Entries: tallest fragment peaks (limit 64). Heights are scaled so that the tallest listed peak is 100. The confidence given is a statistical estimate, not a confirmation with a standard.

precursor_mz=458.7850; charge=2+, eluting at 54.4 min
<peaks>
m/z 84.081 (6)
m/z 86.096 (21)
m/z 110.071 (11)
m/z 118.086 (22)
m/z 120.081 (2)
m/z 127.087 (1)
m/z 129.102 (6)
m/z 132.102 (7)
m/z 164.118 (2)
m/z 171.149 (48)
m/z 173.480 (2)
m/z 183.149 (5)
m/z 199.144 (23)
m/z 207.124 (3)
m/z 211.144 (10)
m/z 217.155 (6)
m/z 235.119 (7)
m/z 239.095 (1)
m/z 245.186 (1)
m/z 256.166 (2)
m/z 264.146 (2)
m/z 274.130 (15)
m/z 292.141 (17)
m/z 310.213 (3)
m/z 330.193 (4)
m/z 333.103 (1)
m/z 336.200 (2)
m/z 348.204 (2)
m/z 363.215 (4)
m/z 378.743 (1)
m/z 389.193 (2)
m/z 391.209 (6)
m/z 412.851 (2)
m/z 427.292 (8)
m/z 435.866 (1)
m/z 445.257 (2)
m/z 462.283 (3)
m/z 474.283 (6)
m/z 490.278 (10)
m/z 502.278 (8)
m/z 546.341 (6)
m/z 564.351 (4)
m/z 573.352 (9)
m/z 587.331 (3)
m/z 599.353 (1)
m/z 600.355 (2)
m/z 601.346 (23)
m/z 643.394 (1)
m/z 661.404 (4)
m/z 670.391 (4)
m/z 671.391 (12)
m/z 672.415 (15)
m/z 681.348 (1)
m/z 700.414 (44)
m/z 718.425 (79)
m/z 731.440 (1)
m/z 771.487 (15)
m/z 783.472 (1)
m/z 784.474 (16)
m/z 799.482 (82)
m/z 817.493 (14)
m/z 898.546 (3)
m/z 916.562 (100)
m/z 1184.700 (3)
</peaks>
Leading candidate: VVGPHPLVV
Estimated confidence: 99%
PTMs: none; Mass error: +1.4 ppm; Backbone bonds with an ion: 8 of 8; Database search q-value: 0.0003; From protein: FAD-dependent oxidoreductase domain-containing protein 1 (FOXRED1, Q96CU9); Residues: 421-429; Taxon: Homo sapiens; Measured neutral mass: 915.555 Da; Order taken from the database: none
Interpreted peaks:
118.086  y1
217.155  y2
427.292  y4
564.351  y5
661.404  y6
718.425  y7
817.493  y8
199.144  b2
256.166  b3
490.278  b5
587.331  b6
700.414  b7
799.482  b8
171.149  a2
462.283  a5
672.415  a7
771.487  a8
916.562  precursor
183.149  internal PL-CO
207.124  internal PH-CO
211.144  internal PL
235.119  internal PH
292.141  internal GPH
310.213  internal PLV
348.204  internal HPL
389.193  internal GPHP
391.209  internal VGPH
445.257  internal PHPL
86.096  imm. L/I
110.071  imm. H

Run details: organism=Homo sapiens. Conditions of this sample: run type: fraction series; strain: SK-N-MC expressing HLA-A*02:01; material: cells; health: Ewing sarcoma; treatment: untreated; extract: HLA class I peptides (bb7.2 immunoprecipitation); fraction: 10. The peptides were not produced by a protease digestion step. The data come from Orbitrap Fusion.